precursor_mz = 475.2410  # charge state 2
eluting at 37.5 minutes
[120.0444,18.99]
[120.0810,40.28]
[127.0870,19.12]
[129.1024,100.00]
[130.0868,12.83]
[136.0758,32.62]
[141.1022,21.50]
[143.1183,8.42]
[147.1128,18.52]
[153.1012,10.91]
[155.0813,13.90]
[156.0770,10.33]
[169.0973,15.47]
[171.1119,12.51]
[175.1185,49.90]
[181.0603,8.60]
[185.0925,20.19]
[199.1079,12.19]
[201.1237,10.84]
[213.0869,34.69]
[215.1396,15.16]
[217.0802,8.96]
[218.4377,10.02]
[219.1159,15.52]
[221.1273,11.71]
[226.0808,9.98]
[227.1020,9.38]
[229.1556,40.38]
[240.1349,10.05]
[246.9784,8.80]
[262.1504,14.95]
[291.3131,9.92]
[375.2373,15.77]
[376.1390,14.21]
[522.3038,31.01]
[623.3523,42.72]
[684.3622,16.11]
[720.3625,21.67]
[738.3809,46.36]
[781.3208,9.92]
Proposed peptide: GGPDTFISR (99%)
PTMs: none; Molecular formula: C41H64N12O14; Precursor error: +1.0 ppm; Matched intensity: 31%; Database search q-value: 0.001; Precursor neutral mass: 948.467 Da; Order taken from the database: G1-P3
Ions assigned: 175.1185: y1, 738.3809: y6, 623.3523: y5, 120.0810: imm(F), 522.3038: y4, 720.3625: y6-H2O, 375.2373: y3, 262.1504: y2

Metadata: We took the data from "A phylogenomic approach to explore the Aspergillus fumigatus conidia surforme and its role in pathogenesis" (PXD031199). Experimental condition: material: conidial surface peptides (trypsin shaving); medium: potato dextrose agar. The proteins underwent trypsin digestion. The instrument used was Q Exactive HF.